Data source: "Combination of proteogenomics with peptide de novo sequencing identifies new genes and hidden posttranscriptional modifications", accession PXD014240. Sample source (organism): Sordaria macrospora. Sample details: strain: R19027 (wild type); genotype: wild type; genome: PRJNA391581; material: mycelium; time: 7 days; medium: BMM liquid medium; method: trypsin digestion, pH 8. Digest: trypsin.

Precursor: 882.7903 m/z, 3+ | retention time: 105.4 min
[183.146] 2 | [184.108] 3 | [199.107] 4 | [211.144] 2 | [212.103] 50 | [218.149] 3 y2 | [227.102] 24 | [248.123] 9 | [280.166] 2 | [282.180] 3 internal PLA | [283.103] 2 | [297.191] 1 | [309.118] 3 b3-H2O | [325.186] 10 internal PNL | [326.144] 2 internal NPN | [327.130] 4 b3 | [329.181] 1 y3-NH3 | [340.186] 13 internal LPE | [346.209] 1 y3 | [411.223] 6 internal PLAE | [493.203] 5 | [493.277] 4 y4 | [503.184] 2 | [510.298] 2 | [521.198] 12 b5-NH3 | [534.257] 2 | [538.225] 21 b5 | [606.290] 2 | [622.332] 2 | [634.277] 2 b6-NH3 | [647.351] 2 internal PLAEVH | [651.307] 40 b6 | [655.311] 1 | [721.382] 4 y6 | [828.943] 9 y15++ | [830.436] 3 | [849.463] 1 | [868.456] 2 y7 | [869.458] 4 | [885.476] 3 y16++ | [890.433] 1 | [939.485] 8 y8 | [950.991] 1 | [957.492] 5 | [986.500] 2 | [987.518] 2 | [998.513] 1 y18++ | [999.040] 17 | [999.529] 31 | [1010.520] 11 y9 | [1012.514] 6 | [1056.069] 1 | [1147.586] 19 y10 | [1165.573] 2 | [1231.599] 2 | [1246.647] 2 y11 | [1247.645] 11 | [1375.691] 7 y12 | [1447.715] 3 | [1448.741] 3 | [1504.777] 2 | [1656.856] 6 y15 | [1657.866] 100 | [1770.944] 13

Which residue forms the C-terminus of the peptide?
K, lysine.

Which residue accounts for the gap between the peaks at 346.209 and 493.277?
With a residue mass of 147.068, phenylalanine (F) matches the gap of 147.068.

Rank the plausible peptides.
{"[Gln->pyro-Glu]-QTNPNLPEIPLAEVHAAFVEFQAK": "99%"}

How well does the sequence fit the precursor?
Against the calculated m/z of 882.7903, the error is 0.0 ppm.

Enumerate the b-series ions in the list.
b3, b5 and b6.

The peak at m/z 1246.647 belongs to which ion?
The signal at m/z 1246.647 corresponds to y11, namely the last 11 residues (VHAAFVEFQAK), charge 1+.